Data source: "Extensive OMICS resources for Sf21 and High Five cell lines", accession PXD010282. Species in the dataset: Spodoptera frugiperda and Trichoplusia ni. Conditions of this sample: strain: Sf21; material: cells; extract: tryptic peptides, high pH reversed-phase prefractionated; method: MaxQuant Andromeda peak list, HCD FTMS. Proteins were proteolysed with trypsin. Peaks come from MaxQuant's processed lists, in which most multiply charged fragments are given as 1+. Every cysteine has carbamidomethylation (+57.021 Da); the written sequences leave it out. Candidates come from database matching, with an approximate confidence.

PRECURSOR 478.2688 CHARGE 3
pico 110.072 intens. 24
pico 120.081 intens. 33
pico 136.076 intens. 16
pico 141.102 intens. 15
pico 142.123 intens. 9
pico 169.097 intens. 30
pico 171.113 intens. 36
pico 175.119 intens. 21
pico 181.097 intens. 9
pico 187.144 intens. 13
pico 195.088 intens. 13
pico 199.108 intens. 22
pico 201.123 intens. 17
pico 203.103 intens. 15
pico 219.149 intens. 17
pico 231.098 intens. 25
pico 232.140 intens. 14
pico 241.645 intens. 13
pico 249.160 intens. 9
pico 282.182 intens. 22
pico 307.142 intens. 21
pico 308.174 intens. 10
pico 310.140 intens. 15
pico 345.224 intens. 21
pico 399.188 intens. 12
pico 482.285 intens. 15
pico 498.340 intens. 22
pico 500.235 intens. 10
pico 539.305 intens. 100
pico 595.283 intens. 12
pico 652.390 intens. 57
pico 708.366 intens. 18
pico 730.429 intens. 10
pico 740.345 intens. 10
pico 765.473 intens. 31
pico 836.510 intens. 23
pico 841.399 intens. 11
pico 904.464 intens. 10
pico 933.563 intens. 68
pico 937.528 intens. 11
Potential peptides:
1. TPTEAPALIGHIGR	very strong, 99%
PTMs: none
Chemical formula: C63H105N19O19
Calculated monoisotopic mass: 1431.7834 Da
Matched intensity: 70%
What each peak is: H immonium = 110.072 | int(AP-CO) = 141.102 | int(AP) = 169.097 | a2 = 171.113 | y1 = 175.119 | b2-H2O = 181.097 | int(GH) = 195.088 | b2 = 199.108 | int(TE-CO) = 203.103 | int(TE) = 231.098 | y2 = 232.140 | y4(2+) = 241.645 | int(PAL) = 282.182 | int(IGH) = 308.174 | y3 = 345.224 | int(PTEA) = 399.188 | y4 = 482.285 | b5 = 500.235 | y5 = 539.305 | y6 = 652.390 | y7 = 765.473 | y8 = 836.510 | y9 = 933.563